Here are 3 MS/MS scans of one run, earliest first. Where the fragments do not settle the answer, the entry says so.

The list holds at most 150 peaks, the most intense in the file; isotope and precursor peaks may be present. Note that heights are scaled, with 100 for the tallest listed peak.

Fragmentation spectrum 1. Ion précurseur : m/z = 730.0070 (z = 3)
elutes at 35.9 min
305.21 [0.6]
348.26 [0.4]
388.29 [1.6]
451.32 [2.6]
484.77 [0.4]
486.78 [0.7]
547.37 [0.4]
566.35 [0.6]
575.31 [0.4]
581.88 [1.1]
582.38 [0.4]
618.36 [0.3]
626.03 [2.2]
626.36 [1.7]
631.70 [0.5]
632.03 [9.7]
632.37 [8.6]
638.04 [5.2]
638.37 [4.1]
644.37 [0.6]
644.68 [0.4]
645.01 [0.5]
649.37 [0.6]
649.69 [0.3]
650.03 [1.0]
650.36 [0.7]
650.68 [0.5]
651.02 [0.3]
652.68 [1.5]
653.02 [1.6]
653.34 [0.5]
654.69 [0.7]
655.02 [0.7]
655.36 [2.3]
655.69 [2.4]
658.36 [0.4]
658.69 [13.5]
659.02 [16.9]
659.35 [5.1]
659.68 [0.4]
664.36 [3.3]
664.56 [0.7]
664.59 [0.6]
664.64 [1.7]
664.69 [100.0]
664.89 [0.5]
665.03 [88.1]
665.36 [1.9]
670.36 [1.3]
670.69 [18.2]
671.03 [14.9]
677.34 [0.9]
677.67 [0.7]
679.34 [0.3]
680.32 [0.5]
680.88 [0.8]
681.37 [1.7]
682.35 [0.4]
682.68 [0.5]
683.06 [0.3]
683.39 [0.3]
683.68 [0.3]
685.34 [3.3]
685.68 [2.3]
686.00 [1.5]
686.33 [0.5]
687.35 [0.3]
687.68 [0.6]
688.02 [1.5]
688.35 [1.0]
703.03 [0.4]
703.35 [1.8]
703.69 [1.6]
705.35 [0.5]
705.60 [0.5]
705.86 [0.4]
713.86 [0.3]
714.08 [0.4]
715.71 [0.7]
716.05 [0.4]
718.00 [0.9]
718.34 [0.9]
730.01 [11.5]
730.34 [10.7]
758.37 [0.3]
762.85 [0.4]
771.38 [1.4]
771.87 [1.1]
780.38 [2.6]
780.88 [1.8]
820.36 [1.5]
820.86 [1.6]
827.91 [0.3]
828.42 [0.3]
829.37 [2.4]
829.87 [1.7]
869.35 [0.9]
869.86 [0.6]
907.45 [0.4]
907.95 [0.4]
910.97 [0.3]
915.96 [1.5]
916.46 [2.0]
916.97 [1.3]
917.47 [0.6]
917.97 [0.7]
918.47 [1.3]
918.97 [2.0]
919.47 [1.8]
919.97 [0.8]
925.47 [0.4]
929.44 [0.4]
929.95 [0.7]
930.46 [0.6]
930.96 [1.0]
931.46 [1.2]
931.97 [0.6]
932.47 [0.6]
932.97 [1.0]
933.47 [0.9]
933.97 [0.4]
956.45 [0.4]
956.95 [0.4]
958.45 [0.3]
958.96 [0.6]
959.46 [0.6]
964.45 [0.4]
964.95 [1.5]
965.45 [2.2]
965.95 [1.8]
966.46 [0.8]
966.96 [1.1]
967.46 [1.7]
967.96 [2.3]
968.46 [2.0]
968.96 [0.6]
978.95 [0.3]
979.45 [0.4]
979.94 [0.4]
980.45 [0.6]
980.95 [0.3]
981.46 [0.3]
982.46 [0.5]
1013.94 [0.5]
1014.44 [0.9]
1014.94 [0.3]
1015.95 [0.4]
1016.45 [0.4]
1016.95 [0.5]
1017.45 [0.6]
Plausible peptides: {"(tmtpro)-S(ph)NSRYGSYS(ph)RDK(tmtpro)": "5%", "(tmtpro)-SNS(ph)RYGSYS(ph)RDK(tmtpro)": "5%", "(tmtpro)-SNSRYGS(ph)YS(ph)RDK(tmtpro)": "5%", "(tmtpro)-SNSRYGSY(ph)S(ph)RDK(tmtpro)": "5%"}
Matched peaks, assuming the first: 451.32: y1, 566.35: y2, 680.32: y8++, 758.37: y9++, 869.35: b11++, 575.31: b3-H3PO4, 762.85: b10-H3PO4++, 820.36: b11-H3PO4++, 730.01: parent+++, 305.21: tag ion, 730.34: parent+++ isotope, 820.86: b11-H3PO4++ isotope, 869.86: b11++ isotope

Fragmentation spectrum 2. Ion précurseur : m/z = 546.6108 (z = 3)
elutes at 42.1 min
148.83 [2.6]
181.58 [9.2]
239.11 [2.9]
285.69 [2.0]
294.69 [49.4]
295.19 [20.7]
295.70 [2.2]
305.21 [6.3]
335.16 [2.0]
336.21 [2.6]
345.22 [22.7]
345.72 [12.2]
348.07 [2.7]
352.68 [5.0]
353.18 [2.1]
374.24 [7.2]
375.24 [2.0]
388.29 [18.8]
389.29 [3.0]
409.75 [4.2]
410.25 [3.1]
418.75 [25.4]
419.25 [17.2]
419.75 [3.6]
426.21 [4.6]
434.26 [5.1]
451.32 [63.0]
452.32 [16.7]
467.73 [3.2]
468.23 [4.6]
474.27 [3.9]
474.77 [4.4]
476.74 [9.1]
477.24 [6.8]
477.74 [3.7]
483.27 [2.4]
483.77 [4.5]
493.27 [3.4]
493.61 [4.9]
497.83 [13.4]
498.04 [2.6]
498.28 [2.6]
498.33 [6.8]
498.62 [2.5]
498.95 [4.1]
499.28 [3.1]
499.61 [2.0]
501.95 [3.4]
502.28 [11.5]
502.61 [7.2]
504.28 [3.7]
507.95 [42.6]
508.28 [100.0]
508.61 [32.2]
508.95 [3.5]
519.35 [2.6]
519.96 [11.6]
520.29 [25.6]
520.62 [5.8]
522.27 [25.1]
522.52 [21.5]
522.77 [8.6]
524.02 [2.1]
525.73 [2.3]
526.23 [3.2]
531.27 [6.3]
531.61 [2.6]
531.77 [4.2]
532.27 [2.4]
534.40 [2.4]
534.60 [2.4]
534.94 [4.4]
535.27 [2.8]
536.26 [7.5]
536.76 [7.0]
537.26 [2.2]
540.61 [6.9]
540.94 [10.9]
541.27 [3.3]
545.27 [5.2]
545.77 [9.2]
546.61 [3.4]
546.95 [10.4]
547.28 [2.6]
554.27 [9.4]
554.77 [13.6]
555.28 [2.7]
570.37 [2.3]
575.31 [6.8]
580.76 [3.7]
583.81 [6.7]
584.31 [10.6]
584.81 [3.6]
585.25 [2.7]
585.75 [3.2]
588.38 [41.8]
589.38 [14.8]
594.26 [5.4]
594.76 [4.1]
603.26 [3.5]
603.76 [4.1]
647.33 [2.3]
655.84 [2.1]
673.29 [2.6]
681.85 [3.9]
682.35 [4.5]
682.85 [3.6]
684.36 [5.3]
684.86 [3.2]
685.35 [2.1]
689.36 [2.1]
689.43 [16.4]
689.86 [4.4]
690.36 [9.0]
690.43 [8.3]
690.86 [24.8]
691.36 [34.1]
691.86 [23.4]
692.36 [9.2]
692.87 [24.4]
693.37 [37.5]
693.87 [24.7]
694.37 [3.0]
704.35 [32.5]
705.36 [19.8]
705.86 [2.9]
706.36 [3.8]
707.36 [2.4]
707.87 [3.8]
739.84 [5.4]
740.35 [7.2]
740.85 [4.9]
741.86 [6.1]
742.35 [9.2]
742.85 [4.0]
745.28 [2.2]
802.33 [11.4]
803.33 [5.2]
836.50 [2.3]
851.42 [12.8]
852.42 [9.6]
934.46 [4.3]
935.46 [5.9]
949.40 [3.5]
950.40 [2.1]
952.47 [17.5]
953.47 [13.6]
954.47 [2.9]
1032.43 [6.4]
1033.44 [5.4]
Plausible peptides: {"(tmtpro)-S(ph)SNEFTHK(tmtpro)": "95%"}
Matched peaks: 451.32: y1, 588.38: y2, 294.69: y2++, 689.43: y3, 345.22: y3++, 836.50: y4, 418.75: y4++, 483.27: y5++, 583.81: y7++, 673.29: b3, 802.33: b4, 949.40: b5, 594.26: b7++, 570.37: y2-H2O, 336.21: y3-H2O++, 409.75: y4-H2O++, 474.27: y5-H2O++, 575.31: b3-H3PO4, 704.35: b4-H3PO4, 851.42: b5-H3PO4, 952.47: b6-H3PO4, 1032.43: b6-H2O, 585.25: b7-H2O++, 540.61: parent-H2O+++, 540.94: parent-NH3+++, 546.61: parent+++, 305.21: tag ion, 295.19: y2++ isotope, 295.70: y2++ 2nd isotope, 345.72: y3++ isotope, 410.25: y4-H2O++ isotope, 419.25: y4++ isotope, 419.75: y4++ 2nd isotope, 452.32: y1 isotope, 474.77: y5-H2O++ isotope, 541.27: parent-NH3+++ isotope, 585.75: b7-H2O++ isotope, 589.38: y2 isotope, 594.76: b7++ isotope, 690.43: y3 isotope, 705.36: b4-H3PO4 isotope, 706.36: b4-H3PO4 2nd isotope, 707.36: b4-H3PO4 3rd isotope, 803.33: b4 isotope, 852.42: b5-H3PO4 isotope, 950.40: b5 isotope, 953.47: b6-H3PO4 isotope, 954.47: b6-H3PO4 2nd isotope, 1033.44: b6-H2O isotope

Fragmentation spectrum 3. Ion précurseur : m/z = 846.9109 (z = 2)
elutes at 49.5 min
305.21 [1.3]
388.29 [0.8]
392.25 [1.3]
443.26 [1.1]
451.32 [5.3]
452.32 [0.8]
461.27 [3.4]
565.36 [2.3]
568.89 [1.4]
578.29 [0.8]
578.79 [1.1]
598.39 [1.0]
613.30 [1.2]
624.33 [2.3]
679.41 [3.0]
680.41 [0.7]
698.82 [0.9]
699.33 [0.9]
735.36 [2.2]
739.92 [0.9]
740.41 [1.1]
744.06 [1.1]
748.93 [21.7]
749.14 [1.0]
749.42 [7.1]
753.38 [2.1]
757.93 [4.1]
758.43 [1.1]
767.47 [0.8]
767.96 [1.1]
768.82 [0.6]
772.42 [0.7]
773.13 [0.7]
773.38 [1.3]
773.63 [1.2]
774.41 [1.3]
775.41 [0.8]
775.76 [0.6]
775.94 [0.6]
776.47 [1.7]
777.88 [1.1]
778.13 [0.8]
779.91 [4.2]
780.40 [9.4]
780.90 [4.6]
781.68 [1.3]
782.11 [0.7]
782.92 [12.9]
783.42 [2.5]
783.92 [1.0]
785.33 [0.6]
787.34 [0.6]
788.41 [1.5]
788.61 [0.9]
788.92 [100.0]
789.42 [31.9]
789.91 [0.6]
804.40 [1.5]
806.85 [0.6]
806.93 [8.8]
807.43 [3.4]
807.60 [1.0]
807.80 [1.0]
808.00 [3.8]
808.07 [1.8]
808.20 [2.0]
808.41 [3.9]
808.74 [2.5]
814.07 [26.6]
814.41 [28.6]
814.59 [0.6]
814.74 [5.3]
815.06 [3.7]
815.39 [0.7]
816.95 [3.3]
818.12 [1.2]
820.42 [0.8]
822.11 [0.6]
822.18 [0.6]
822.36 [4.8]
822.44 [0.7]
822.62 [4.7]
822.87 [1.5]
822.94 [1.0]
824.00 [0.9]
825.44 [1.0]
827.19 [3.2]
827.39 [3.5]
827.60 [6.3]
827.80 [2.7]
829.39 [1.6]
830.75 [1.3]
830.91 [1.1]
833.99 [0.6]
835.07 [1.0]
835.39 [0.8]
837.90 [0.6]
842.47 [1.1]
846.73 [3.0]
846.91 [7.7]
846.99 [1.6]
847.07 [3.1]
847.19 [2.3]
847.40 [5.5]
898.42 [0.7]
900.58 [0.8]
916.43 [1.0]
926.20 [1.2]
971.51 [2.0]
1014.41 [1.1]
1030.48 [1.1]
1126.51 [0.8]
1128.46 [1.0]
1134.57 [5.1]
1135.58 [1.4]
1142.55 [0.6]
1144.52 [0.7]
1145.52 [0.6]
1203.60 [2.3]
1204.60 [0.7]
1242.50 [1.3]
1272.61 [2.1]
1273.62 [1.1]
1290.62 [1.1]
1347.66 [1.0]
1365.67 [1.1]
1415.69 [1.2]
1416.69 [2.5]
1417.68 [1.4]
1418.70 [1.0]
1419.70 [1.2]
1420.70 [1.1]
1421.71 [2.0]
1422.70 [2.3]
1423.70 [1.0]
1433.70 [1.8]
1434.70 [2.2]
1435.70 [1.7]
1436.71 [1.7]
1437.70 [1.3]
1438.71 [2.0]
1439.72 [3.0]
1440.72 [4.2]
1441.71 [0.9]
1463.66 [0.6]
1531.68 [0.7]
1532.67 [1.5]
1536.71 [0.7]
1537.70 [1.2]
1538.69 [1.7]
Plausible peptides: {"(tmtpro)-SS(ph)YEYNNK(tmtpro)": "90%"}
Matched peaks: 451.32: y1, 565.36: y2, 679.41: y3, 842.47: y4, 971.51: y5, 1134.57: y6, 392.25: b1, 1014.41: b5, 1128.46: b6, 1242.50: b7, 825.44: y4-NH3, 1203.60: y7-H3PO4, 461.27: b2-H3PO4, 624.33: b3-H3PO4, 753.38: b4-H3PO4, 916.43: b5-H3PO4, 1030.48: b6-H3PO4, 1144.52: b7-H3PO4, 837.90: parent-H2O++, 846.91: parent++, 305.21: tag ion, 452.32: y1 isotope, 680.41: y3 isotope, 1135.58: y6 isotope, 1145.52: b7-H3PO4 isotope, 1204.60: y7-H3PO4 isotope

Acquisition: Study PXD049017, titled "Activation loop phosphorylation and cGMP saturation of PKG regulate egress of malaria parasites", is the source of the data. The analysed material came from Plasmodium falciparum 3D7. Sample conditions: strain: 3D7; material: schizonts; treatment: compound 2 for 2 h then washout for 15 min; extract: phosphopeptides (SMOAC TiO2 and Fe-NTA), high pH reversed-phase fraction; tmt mix: PKG-GFP control, pkg T695A and pkg T695E lines (rapamycin treated), 3 biological x 2 technical replicates; fraction: 4. Proteins were proteolysed with trypsin. Acquisition: CID on Orbitrap Eclipse.